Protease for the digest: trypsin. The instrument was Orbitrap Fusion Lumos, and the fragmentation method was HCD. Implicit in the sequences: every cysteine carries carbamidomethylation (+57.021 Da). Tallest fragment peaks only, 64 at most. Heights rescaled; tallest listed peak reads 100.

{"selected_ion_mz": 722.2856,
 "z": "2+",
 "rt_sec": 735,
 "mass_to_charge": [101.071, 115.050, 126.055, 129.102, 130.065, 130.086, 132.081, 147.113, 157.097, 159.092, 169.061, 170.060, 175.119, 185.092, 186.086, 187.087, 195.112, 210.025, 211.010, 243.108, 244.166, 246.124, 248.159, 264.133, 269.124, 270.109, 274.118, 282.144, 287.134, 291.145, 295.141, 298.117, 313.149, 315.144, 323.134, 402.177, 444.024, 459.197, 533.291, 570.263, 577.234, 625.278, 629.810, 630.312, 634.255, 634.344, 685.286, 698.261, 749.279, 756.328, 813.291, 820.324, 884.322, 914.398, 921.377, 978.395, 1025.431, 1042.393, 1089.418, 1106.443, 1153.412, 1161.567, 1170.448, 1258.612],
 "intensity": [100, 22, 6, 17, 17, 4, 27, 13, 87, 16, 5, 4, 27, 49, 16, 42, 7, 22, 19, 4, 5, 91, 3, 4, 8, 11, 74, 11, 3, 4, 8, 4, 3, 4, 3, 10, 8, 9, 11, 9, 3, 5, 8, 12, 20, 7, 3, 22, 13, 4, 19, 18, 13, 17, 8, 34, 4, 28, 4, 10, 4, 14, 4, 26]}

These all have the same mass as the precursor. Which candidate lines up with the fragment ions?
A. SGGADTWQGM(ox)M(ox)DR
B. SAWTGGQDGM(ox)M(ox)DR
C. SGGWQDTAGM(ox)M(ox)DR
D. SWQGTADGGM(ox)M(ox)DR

Candidate D: SWQGTADGGM(ox)M(ox)DR.

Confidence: high, 99%
Interpreted peaks:
m/z 101.071: Q immonium
m/z 159.092: W immonium
m/z 175.119: y1
m/z 246.124: a2
m/z 269.124: internal-QGT-H2O
m/z 274.118: b2
m/z 287.134: internal-QGT
m/z 402.177: b3
m/z 459.197: b4
m/z 698.261: y6
m/z 813.291: y7
m/z 820.324: y8-CH4SO
m/z 884.322: y8
m/z 921.377: y9-CH4SO
m/z 978.395: y10-CH4SO
m/z 1042.393: y10
m/z 1170.448: y11